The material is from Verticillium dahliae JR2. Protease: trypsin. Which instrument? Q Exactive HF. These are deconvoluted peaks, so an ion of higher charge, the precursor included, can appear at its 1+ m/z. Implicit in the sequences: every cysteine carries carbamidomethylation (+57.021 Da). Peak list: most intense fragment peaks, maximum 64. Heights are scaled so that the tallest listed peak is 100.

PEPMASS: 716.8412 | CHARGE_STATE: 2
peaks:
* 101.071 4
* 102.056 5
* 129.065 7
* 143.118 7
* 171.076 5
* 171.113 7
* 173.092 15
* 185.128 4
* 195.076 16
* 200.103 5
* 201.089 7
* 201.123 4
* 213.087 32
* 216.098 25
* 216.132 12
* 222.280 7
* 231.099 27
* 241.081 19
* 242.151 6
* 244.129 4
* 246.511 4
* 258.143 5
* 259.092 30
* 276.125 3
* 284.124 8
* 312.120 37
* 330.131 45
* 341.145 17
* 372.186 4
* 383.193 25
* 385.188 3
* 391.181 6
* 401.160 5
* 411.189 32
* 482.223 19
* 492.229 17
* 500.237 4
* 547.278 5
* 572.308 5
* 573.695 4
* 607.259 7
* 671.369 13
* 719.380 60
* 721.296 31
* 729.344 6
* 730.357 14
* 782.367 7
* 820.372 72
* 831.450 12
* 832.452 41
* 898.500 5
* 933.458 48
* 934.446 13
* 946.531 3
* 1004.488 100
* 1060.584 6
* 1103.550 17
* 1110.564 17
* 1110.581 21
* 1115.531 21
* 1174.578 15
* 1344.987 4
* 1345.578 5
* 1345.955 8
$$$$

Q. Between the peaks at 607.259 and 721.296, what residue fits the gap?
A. Observed 114.037, residue mass 114.043, matched to asparagine (N).

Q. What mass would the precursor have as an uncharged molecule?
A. 1431.668 Da, where the mass equals 2 times (m/z − 1.00728).

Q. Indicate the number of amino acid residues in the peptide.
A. 13 amino acid residues.

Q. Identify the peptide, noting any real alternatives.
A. EEAVAIVNDTDEK
Confidence: very high

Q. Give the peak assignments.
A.
  102.056 a1
  143.118 internal AV-CO
  171.113 internal AV
  173.092 internal EA-CO
  185.128 internal AI
  201.089 internal EA
  231.099 a2
  241.081 b2-H2O
  242.151 internal AVA
  258.143 y2-H2O
  259.092 b2
  312.120 b3-H2O
  330.131 b3
  391.181 y3
  411.189 b4-H2O
  482.223 b5-H2O
  492.229 y4
  500.237 b5
  607.259 y5
  721.296 y6
  820.372 y7
  933.458 y8
  1004.488 y9
  1103.550 y10
  1174.578 y11

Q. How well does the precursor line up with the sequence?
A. Using the theoretical m/z of 716.8437, one obtains an error of -3.5 ppm.